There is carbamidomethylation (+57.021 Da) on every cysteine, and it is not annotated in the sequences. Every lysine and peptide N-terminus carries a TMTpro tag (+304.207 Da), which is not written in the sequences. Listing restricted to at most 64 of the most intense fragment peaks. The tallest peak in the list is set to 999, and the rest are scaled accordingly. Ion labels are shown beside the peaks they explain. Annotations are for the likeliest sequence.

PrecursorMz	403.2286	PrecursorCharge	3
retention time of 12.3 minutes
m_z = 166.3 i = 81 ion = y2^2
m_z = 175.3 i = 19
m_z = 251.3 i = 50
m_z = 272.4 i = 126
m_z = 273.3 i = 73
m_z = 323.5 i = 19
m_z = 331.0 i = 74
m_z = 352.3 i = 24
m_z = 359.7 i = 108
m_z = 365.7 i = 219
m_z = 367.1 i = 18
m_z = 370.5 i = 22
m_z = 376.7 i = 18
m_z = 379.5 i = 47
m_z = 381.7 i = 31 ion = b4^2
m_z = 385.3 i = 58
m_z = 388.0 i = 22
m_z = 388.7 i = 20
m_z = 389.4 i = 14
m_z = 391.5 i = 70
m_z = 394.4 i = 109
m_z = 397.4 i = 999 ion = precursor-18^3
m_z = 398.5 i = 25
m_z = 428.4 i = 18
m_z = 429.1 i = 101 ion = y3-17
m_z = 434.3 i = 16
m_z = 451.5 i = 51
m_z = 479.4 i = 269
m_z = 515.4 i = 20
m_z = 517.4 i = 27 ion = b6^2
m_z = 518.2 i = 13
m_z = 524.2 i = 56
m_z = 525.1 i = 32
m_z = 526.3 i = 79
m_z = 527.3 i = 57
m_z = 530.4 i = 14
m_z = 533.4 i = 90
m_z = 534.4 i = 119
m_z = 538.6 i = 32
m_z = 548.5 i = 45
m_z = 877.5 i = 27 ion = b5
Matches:
1) NELTDRR	tentative
2) ENSELRR	doubtful
3) ENLESRR	doubtful
The evidence is split between these peptides.
Precursor neutral mass: 1206.664 Da

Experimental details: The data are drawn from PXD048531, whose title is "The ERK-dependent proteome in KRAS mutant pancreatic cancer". The sample was taken from Homo sapiens. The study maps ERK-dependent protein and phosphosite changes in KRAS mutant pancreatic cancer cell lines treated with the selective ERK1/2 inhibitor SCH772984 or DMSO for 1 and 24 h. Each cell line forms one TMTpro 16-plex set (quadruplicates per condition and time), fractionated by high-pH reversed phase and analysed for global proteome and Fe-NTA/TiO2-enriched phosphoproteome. Sample details: material: cultured cells; health: pancreatic ductal adenocarcinoma (KRAS mutant); extract: total peptides (global proteome); multiplexed conditions: SCH772984 1 uM vs vehicle (DMSO), 1 h and 24 h; fraction: 8. Proteins were cut into peptides with trypsin. How were the spectra acquired? On Orbitrap Fusion Lumos, using CID. Fragment tolerance: 0.5 m/z.